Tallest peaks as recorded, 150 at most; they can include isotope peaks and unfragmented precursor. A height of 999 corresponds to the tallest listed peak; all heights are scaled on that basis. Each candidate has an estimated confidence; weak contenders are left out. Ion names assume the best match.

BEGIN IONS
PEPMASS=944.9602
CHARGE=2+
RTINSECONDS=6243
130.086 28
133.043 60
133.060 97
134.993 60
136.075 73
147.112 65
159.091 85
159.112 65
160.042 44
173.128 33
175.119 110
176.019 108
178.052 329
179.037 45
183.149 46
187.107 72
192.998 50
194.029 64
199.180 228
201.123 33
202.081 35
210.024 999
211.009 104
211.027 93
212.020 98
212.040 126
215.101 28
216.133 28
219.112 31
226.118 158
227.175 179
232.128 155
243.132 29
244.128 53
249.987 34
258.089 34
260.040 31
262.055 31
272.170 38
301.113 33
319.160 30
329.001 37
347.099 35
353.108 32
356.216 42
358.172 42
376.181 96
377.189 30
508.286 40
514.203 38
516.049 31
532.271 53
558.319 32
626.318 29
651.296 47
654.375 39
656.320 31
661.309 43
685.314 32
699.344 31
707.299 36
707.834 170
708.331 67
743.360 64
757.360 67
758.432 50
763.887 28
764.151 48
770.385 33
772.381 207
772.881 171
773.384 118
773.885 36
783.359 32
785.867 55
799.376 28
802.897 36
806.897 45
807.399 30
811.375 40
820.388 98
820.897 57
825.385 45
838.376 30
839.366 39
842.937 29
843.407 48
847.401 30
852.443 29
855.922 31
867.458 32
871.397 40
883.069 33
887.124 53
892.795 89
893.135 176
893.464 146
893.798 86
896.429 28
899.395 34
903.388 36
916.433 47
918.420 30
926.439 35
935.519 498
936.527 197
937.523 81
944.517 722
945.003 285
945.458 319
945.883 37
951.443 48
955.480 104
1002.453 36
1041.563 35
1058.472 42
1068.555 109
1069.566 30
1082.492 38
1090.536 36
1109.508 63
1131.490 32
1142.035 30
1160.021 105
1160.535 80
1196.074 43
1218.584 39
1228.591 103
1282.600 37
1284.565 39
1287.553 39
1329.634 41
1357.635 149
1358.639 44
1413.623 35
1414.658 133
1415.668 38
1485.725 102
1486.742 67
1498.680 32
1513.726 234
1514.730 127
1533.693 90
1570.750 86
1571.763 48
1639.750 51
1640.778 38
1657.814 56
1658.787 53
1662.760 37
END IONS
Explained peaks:
Imm-C(cam) 133.04
y1 133.06
a2 199.18
y2-NH3 215.10
internal VGS-H2O 226.12
b2 227.18
y2 232.13
internal VGS 244.13
y3 319.16
internal C(+57.02)EG 347.10
b3 356.22
y4-H2O 358.17
y4 376.18
y6 532.27
y7 661.31
b12++ 707.83
b12++ M+1 708.33
b13++ 757.36
b7 799.38
b15-H2O++ 820.39
b8 955.48
b9 1068.56
b9 M+1 1069.57
y10 1090.54
y11 1218.58
b10 1228.59
a11 1329.63
b11 1357.64
b11 M+1 1358.64
b12 1414.66
b12 M+1 1415.67
a13 1485.73
b13 1513.73
b13 M+1 1514.73
y14 1533.69
b14 1570.75
b14 M+1 1571.76
ID: LLEGEEQRLC(+57.02)EGVGSVN (confidence 0.99)
Modifications: carbamidomethylation on C10 | Share of listed intensity explained: 27% | Bonds covered: 13 of 16 | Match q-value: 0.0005 | Precursor neutral mass: 1887.906 Da | Peptide ends: one end was not made by the enzyme | Order not fixed by the main ion series: G4-E6

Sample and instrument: Species listed for the study: Homo sapiens and Mus musculus. Digestion of the proteins employed trypsin. Spectrometer: Q Exactive.